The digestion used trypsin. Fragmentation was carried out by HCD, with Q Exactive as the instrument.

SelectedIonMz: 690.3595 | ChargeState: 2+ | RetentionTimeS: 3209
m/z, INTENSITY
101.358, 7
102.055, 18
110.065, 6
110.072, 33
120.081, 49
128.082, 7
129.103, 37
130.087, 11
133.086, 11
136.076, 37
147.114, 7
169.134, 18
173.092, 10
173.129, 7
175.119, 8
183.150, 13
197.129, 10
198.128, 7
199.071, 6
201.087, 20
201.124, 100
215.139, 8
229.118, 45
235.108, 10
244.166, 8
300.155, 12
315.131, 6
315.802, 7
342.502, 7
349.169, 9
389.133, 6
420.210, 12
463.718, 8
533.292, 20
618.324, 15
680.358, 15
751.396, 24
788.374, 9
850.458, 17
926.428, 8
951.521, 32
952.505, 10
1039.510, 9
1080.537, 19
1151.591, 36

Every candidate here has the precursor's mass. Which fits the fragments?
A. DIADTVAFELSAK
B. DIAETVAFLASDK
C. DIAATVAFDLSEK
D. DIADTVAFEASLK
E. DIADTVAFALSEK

Final answer: B, DIAETVAFLASDK. Number of matched b and y ions: 5 for A, 12 for B, 5 for C, 5 for D and 5 for E.

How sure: confident, 99%
Peak assignments:
- a2, 201.12
- immonium F, 120.08
- b2, 229.12
- y1-H2O, 129.10
- y11, 1151.59
- y9, 951.52
- y7, 751.40
- y5, 533.29
- internal AE, 201.09
- y10, 1080.54
- immonium E, 102.06
- y8, 850.46
- y6, 680.36
- y4, 420.21
- b3, 300.16
- y1-NH3, 130.09
- internal AE-CO, 173.09
- y3, 349.17
- y1, 147.11